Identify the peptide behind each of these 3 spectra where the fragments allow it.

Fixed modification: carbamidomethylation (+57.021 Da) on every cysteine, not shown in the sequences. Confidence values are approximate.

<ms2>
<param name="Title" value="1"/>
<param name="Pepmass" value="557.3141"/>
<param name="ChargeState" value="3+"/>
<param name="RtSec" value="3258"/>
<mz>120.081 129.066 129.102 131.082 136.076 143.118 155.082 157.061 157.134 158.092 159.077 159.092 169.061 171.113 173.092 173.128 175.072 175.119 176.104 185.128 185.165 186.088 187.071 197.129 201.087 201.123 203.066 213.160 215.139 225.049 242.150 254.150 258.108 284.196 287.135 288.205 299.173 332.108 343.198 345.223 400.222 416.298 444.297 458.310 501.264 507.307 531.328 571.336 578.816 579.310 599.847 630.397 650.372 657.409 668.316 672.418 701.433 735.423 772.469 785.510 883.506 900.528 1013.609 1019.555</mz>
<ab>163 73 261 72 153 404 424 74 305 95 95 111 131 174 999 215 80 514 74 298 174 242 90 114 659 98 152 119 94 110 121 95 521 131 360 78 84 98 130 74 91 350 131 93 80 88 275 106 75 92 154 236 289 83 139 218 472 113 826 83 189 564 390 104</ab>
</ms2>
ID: AEGLTGQLQAAVDKLR
Certainty: firm
Matched intensity: 68%
Ions assigned: 131.082 -> int TG-CO | 143.118 -> int GL-CO | 158.092 -> y1-NH3 | 159.077 -> int TG | 169.061 -> int EG-H2O | 171.113 -> int GL | 173.092 -> a2 | 175.119 -> y1 | 186.088 -> int GQ | 187.071 -> int EG | 197.129 -> int LT-H2O | 201.087 -> b2 | 215.139 -> int LT | 242.150 -> int QL | 258.108 -> b3 | 287.135 -> int TGQ | 288.205 -> y2 | 299.173 -> int GQL | 343.198 -> int VDK | 400.222 -> int LTGQ | 416.298 -> y3 | 507.307 -> y9^2 | 531.328 -> y4 | 571.336 -> y10^2 | 599.847 -> y11^2 | 630.397 -> y5 | 650.372 -> y12^2 | 701.433 -> y6 | 735.423 -> y14^2 | 772.469 -> y7 | 883.506 -> y8-NH3 | 900.528 -> y8 | 1013.609 -> y9

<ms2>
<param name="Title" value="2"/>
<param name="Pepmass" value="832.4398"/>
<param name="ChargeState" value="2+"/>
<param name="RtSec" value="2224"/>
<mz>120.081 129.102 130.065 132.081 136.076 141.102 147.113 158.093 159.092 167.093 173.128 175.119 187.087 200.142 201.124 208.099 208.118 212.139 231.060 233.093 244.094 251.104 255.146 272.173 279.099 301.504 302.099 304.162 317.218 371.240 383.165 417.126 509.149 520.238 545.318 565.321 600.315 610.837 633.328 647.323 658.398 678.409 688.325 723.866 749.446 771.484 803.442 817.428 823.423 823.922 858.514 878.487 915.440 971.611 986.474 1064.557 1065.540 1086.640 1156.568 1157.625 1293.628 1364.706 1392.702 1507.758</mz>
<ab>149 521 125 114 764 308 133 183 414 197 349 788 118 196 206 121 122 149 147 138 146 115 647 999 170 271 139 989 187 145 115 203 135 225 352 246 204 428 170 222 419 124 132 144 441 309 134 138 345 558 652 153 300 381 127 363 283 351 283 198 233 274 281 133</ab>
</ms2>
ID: SINERWEAIGHVPR
Certainty: tentative
Other possibilities: SLNERWEAIGHVPR, tentative
The I/L forms fit the peaks equally well.
Ions assigned under the best match: 158.093 -> y1-NH3 | 159.092 -> immonium W | 173.128 -> a2 | 175.119 -> y1 | 201.124 -> b2 | 244.094 -> int NE | 255.146 -> y2-NH3 | 272.173 -> y2 | 371.240 -> y3 | 565.321 -> y5 | 600.315 -> b5 | 610.837 -> y10^2 | 647.323 -> b11^2 | 678.409 -> y6 | 723.866 -> y12-NH3^2 | 749.446 -> y7 | 823.423 -> parent-H2O^2 | 823.922 -> parent-NH3^2 | 878.487 -> y8 | 915.440 -> b7 | 986.474 -> b8 | 1064.557 -> y9 | 1156.568 -> b10 | 1293.628 -> b11 | 1364.706 -> a12 | 1392.702 -> b12

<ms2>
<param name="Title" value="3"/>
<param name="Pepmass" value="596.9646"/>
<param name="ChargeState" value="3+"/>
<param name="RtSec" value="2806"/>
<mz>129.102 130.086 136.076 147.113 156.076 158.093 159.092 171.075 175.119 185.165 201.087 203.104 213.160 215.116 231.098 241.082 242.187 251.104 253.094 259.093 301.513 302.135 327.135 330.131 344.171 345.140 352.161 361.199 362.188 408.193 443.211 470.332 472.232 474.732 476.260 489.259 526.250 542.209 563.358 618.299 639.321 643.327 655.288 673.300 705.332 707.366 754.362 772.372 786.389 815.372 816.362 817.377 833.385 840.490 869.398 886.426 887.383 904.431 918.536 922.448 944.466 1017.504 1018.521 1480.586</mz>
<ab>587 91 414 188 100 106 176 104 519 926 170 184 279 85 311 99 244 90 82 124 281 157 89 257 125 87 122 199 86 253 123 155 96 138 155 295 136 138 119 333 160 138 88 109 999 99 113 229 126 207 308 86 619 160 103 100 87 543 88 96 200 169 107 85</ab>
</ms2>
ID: LVTEAEELAQSEQWR
Certainty: firm
Matched intensity: 64%
Ions assigned: 158.093 -> y1-NH3 | 159.092 -> immonium W | 175.119 -> y1 | 185.165 -> a2 | 201.087 -> int EA | 203.104 -> int TE-CO | 213.160 -> b2 | 231.098 -> int TE | 241.082 -> int EE-H2O | 259.093 -> int EE | 302.135 -> int TEA | 330.131 -> int EAE | 344.171 -> y2-NH3 | 345.140 -> int QSE | 361.199 -> y2 | 408.193 -> y6-H2O^2 | 443.211 -> int AEEL | 472.232 -> y3-NH3 | 489.259 -> y3 | 526.250 -> y13^3 | 618.299 -> y4 | 643.327 -> b6 | 705.332 -> y5 | 754.362 -> b7-H2O | 772.372 -> b7 | 815.372 -> y6-H2O | 816.362 -> y6-NH3 | 833.385 -> y6 | 886.426 -> y7-H2O | 887.383 -> y7-NH3 | 904.431 -> y7 | 1017.504 -> y8
Another precursor seems to contribute: YSSAFYGPFR, 2+, precursor 597.78. Ions: 251.104 -> b2 | 476.260 -> y4 | 639.321 -> y5 | 786.389 -> y6 | 944.466 -> y8

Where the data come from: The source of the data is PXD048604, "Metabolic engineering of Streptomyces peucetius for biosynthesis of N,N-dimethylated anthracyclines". The origin of the sample is Streptomyces peucetius subsp. caesius. The protein sample was treated with trypsin for digestion. These are HCD spectra acquired on Q Exactive HF.